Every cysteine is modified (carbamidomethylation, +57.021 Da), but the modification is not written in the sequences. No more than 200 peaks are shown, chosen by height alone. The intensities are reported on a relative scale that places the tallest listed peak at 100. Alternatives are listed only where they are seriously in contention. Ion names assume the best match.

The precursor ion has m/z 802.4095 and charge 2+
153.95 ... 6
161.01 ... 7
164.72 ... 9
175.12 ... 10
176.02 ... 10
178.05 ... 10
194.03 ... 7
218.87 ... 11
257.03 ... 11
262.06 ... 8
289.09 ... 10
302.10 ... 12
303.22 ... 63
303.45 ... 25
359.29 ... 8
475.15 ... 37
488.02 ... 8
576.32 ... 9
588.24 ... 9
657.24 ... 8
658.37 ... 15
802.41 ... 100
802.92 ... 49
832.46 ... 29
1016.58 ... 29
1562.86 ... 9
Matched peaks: {"175.12": "y1", "289.09": "b2", "302.10": "int DEG", "303.22": "y2", "475.15": "b4", "576.32": "y5", "588.24": "b5", "658.37": "y12++", "802.41": "prec++", "802.92": "prec++ M+1", "832.46": "y7", "1016.58": "y9"}
Possible peptides:
  [+42.0106]-MDEGIALKQGTDKR 0.99
Modified residues: acetylation on the N-terminus; Calculated monoisotopic mass: 1602.8036 Da; Error: +0.6 ppm; Intensity explained: 73%; Bond coverage: 7 of 13; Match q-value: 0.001; Species: Drosophila virilis; Order not fixed by the main ion series: M1-D2, E3-G4, A6-L7, K8-Q9, G10-D12

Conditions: The analysed material came from Drosophila virilis. Sample details: treatment: FLAG-only control pull-down; extract: anti-FLAG affinity purification, on-bead tryptic digest. Cleavage enzyme: trypsin. For these measurements the instrument was Q Exactive HF and fragmentation was done by HCD.